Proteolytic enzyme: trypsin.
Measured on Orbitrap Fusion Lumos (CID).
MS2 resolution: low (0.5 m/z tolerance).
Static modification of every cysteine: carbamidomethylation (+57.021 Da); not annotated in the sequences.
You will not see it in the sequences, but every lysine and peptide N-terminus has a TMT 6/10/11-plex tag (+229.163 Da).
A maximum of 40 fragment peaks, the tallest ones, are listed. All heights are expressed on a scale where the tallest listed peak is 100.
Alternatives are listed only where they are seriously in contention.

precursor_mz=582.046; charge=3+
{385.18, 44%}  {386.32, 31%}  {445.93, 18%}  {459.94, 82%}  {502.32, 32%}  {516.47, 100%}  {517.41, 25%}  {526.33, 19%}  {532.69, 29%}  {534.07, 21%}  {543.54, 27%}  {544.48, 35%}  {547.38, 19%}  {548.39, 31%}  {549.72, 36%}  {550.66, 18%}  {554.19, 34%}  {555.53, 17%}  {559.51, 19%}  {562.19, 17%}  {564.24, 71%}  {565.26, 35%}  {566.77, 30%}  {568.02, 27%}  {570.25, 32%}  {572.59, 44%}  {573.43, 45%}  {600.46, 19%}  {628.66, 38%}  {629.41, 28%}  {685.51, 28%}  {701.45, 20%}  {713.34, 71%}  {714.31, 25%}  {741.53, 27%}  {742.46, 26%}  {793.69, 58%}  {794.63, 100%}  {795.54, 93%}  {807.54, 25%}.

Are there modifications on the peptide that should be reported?
No modification to report.

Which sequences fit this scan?
#1 LKAFIPQLLSR, probability 99%

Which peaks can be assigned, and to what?
459.94: b4++
516.47: b5++
685.51: b8++
701.45: y10++
713.34: y6
714.31: y6 iso1

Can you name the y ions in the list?
y6 and y10.

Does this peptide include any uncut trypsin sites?
Missed after K2; count 1.

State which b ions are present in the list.
b4, b5 and b8.

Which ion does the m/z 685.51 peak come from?
The annotation at m/z 685.51 is b8++, which stands for the first 8 residues (LKAFIPQL), charge 2+.